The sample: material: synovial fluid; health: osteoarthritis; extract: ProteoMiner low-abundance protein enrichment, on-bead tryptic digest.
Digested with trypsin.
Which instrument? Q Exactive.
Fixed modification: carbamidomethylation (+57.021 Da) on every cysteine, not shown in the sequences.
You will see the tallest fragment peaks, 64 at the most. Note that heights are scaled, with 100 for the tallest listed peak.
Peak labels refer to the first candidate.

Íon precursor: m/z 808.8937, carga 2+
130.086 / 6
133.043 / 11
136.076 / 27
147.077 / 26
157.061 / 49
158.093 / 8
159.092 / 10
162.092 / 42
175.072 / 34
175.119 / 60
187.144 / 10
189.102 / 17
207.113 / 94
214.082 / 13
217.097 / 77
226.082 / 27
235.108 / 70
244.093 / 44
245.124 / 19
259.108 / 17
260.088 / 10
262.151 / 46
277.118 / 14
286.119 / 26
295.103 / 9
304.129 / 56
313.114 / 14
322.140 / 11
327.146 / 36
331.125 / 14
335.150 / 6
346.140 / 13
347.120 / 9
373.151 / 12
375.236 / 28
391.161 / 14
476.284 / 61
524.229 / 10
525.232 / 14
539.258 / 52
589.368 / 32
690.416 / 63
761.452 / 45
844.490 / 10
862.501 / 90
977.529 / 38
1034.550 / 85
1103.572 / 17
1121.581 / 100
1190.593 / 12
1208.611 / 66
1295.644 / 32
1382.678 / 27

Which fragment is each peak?
175.119 → y1 +R
262.151 → y2 +S
375.236 → y3 +I
476.284 → y4 +T
589.368 → y5 +L
690.416 → y6 +T
761.452 → y7 +A
862.501 → y8 +T
977.529 → y9 +N(+0.98)
1034.550 → y10 +G
1121.581 → y11 +S
1208.611 → y12 +S
1295.644 → y13 +S
1382.678 → y14 +S
235.108 → b2 +FS
322.140 → b3 +S
158.093 → y1-NH3
245.124 → y2-NH3
844.490 → y8-H2O
1103.572 → y11-H2O
1190.593 → y12-H2O
217.097 → b2-H2O
304.129 → b3-H2O
391.161 → b4-H2O
207.113 → a2
147.077 → internal SS-CO
157.061 → internal SS-H2O
175.072 → internal SS
260.088 → internal SGN(+0.98)
347.120 → internal SSGN(+0.98)

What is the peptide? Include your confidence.
FSSSSSGN(+0.98)TATLTISR
P(correct): 99%
Other contenders: none close

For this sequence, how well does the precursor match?
Error in ppm: +2.4 (calculated m/z 808.8917).

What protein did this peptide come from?
Ig-like domain-containing protein (A0A3Q2I2H1), residues 61 to 76.

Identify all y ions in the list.
y1, y2, y3, y4, y5, y6, y7, y8, y9, y10, y11, y12, y13 and y14.